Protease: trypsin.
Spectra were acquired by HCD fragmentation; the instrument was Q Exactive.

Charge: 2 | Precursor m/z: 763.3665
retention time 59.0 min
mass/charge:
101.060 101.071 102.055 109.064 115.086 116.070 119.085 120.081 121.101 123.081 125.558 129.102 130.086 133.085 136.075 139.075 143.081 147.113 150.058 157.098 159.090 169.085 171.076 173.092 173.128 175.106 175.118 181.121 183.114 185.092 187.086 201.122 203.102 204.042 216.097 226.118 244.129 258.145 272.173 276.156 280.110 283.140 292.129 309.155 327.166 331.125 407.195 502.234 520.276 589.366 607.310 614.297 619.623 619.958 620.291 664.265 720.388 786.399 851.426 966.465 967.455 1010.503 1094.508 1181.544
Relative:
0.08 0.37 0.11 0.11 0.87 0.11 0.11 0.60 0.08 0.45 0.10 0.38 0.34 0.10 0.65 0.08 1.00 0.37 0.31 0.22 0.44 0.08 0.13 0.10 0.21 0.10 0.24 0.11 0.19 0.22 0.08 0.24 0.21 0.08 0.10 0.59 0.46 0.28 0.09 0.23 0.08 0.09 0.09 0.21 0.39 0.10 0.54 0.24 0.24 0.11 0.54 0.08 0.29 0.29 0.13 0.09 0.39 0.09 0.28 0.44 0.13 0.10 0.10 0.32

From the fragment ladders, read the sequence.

With a charge of 2+, the precursor at m/z 763.3665 amounts to 1524.718 Da as a neutral molecule.

y ions in order from the C-terminus, measured from water plus a proton (19.018):
y1 147.113: +128.095 = K
y2 276.156: +129.043 = E
y3 407.195: +131.039 = M
y4 520.276: +113.081 = L/I
y5 607.310: +87.034 = S
y6 720.388: +113.078 = L/I
y7 851.426: +131.038 = M
y8 966.465: +115.039 = D
y9 1094.508: +128.043 = Q
y10 1181.544: +87.036 = S
Last y -> MH+ (whole peptide): 344.18 = a gap of unknown composition

b-ion series, N-terminus onward, starting at 1.007 (a proton):
b 143.081: +142.074 = perhaps A + A
b 244.129: +101.048 = T

From b 244.129, y 1181.544 and the neutral mass: 101.06 = T

Together the steps give [142.074 Da]TTSQDMLSLMEK, with each open stretch written as its mass. Read L as L or I.

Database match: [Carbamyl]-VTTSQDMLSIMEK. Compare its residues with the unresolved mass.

- [Carbamyl]-V: calculated 142.074, observed 142.074
Peptide mass: 1524.716 Da (calculated).

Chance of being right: 0.90
Peak annotations:
101.071	immonium Q
102.055	immonium E
115.086	a1
129.102	y1-H2O
130.086	y1-NH3
143.081	b1
147.113	y1
173.128	int(LS-CO)
175.106	int(TT-CO)
183.114	int(LS-H2O)
185.092	int(TT-H2O)
201.122	int(LS)
203.102	int(TT)
216.097	int(SQ)
226.118	b2-H2O
244.129	b2
258.145	y2-H2O
276.156	y2
327.166	b3-H2O
331.125	int(SQD)
407.195	y3
520.276	y4
607.310	y5
720.388	y6
851.426	y7
966.465	y8
1094.508	y9
1181.544	y10